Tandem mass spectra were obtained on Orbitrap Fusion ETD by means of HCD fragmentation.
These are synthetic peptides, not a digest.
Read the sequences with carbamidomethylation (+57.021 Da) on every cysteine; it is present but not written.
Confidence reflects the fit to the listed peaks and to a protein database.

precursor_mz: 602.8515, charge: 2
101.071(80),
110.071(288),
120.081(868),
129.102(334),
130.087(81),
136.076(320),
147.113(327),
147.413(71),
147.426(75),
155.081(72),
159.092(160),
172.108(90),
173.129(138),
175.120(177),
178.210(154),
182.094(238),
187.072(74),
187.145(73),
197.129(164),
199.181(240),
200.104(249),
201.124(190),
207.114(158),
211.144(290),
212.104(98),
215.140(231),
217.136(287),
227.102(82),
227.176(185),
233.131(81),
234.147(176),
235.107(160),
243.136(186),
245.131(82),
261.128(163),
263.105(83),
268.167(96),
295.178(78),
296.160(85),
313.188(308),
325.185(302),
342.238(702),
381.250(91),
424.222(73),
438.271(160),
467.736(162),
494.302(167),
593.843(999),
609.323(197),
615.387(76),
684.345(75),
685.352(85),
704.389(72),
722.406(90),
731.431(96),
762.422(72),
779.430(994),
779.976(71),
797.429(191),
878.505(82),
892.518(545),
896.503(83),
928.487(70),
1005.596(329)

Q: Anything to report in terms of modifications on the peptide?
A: No, nothing to report.

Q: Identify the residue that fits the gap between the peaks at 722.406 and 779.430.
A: The residue matching the gap of 57.024 is glycine (G), residue mass 57.021.

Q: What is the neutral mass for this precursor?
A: Applying (m/z − 1.00728) × 2 yields 1203.688 Da.

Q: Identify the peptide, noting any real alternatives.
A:
1) QAIIGIDFLSK - secure, 99%

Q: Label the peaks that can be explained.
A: 593.843 precursor-H2O++, 779.430 y7, 120.081 imm. F, 892.518 y8, 129.102 y1-H2O, 1005.596 y9, 147.113 y1, 313.188 b3, 200.104 b2, 199.181 internal II-CO, 182.094 b2-H2O, 609.323 y5, 201.124 internal LS, 227.176 internal II, 234.147 y2, 494.302 y4, 235.107 internal DF-CO, 173.129 internal LS-CO, 722.406 y6, 172.108 a2, 296.160 b3-NH3, 263.105 internal DF, 130.087 y1-NH3, 101.071 a1, 295.178 b3-H2O, 704.389 y6-H2O